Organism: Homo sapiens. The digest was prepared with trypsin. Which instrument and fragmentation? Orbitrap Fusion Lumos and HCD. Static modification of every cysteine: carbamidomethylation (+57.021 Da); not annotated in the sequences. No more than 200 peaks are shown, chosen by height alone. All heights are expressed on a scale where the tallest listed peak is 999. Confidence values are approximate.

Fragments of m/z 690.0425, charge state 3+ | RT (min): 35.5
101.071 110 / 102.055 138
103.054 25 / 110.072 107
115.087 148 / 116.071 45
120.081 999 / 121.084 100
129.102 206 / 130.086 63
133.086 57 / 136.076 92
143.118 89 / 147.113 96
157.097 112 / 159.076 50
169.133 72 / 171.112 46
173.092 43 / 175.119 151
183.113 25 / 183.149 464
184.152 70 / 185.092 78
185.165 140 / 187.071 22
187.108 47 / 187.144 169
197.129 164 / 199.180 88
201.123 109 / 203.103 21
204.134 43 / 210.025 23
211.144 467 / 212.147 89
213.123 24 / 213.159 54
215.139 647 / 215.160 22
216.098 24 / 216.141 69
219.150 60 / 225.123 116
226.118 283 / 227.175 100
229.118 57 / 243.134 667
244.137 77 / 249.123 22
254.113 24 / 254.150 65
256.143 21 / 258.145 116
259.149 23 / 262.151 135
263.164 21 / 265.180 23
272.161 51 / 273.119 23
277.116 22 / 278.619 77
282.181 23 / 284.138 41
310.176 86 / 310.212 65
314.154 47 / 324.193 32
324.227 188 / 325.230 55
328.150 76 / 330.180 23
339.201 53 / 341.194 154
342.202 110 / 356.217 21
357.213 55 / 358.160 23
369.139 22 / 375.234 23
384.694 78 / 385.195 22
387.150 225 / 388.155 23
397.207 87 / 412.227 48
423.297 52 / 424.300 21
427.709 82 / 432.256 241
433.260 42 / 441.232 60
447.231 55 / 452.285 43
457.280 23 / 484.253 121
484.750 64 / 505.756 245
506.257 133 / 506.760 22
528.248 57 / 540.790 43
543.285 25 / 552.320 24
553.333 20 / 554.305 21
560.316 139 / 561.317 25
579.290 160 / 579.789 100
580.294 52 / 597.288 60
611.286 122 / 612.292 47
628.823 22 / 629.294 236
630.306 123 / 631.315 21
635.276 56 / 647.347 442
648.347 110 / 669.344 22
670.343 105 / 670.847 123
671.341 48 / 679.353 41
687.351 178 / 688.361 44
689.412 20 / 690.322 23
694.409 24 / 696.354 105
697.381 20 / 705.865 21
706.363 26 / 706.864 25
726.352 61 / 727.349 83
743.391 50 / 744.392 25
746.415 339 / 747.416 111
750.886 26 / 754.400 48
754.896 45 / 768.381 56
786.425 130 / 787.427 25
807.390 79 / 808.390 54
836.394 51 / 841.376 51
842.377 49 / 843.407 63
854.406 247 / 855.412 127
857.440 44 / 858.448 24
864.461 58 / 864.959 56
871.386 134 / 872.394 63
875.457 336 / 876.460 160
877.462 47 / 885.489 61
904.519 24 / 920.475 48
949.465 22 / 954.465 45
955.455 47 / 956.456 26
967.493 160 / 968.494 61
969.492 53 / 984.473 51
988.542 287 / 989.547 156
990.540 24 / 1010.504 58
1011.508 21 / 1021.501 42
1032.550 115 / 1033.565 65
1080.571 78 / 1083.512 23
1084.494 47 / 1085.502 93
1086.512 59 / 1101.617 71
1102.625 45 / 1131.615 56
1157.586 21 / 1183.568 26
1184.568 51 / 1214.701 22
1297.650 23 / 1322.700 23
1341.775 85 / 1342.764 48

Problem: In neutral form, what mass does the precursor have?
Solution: 2067.106 Da; that is (m/z − 1.00728) times 3.

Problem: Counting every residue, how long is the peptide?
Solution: Residues: 19.

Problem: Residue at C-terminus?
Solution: Arginine (R).

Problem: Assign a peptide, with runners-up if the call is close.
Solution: PLADMTPQLLLEVSQGLSR - 99%

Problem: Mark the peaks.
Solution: 101.071 (imm(Q)), 102.055 (imm(E)), 175.119 (y1), 183.149 (a2), 184.152 (a2 isotope), 211.144 (b2), 212.147 (b2 isotope), 258.145 (int(GLS)), 259.149 (int(GLS) isotope), 262.151 (y2), 273.119 (int(SQG)), 282.181 (b3), 324.193 (int(LEV-H2O)), 339.201 (int(PQL)), 342.202 (int(LEV)), 356.217 (int(LLE)), 375.234 (y3), 397.207 (b4), 432.256 (y4), 433.260 (y4 isotope), 452.285 (int(PQLL)), 528.248 (b5), 543.285 (y5-NH3), 560.316 (y5), 561.317 (y5 isotope), 611.286 (b6-H2O), 612.292 (b6-H2O isotope), 629.294 (b6), 647.347 (y6), 648.347 (y6 isotope), 694.409 (int(PQLLLE)), 726.352 (b7), 746.415 (y7), 747.416 (y7 isotope), 836.394 (b8-H2O), 854.406 (b8), 855.412 (b8 isotope), 857.440 (y8-H2O), 858.448 (y8-H2O isotope), 875.457 (y8), 876.460 (y8 isotope), 877.462 (y8 2nd isotope), 967.493 (b9), 968.494 (b9 isotope), 969.492 (b9 2nd isotope), 988.542 (y9), 989.547 (y9 isotope), 1080.571 (b10), 1101.617 (y10), 1102.625 (y10 isotope), 1214.701 (y11), 1322.700 (b12)

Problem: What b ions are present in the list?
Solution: b2, b3, b4, b5, b6, b7, b8, b9, b10 and b12.

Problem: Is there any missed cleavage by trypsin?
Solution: None.